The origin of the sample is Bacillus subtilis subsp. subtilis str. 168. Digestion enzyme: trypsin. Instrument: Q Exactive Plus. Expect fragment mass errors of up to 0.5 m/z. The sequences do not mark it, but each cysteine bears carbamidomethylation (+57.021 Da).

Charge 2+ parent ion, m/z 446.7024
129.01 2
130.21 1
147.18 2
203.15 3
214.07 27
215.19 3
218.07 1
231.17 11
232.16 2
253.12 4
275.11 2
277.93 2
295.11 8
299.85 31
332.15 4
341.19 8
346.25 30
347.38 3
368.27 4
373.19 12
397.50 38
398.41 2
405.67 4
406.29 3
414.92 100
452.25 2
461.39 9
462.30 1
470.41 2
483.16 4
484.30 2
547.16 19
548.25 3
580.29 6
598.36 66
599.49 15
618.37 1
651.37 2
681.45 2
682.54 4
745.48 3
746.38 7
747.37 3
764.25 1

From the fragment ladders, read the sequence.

A precursor at m/z 446.7024 with charge 2+ means a neutral mass of 891.390 Da.

The y ions, taken from the C-terminus, build up from water plus a proton (19.018):
y1 147.18: +128.16 = K/Q
y 346.25: +199.07 = a gap that fits A + K/Q (order open)
y 461.39: +115.14 = D
y 598.36: +136.97 = H
y 745.48: +147.12 = a mass that would fit F, or M(+15.99)
Difference between MH+ and the last y ion: 146.92 = F

b ladder from the N-terminus, baseline proton = 1.007:
b2 295.11: +294.10 = a gap that fits F + F, or F + M(+15.99), or M + Y, or M(+15.99) + M(+15.99) (order open)
b4 547.16: +252.05 = a gap that fits D + H (order open)
b 746.38: +199.22 = a gap that fits A + K/Q (order open)
Difference between MH+ less water and the last b ion: 128.01 = K/Q

What the steps support is F[147.12 Da]HD[199.22 Da](K/Q); they leave the rest open.

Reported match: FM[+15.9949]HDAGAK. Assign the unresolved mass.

Gap 147.12 -> M[+15.9949] (147.035)
Gap 199.22 -> AGA (199.096)
Total: 891.391 Da calculated, 891.390 Da from the precursor.

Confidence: 0.99
Peak labels: y1 at 147.18 | y5++ at 231.17 | b2 at 295.11 | y6++ at 299.85 | y4 at 346.25 | y7++ at 373.19 | y5 at 461.39 | y5 M+1 at 462.30 | b4 at 547.16 | b4 M+1 at 548.25 | y6-H2O at 580.29 | y6 at 598.36 | y6 M+1 at 599.49 | y7 at 745.48 | b7 at 746.38 | b7 M+1 at 747.37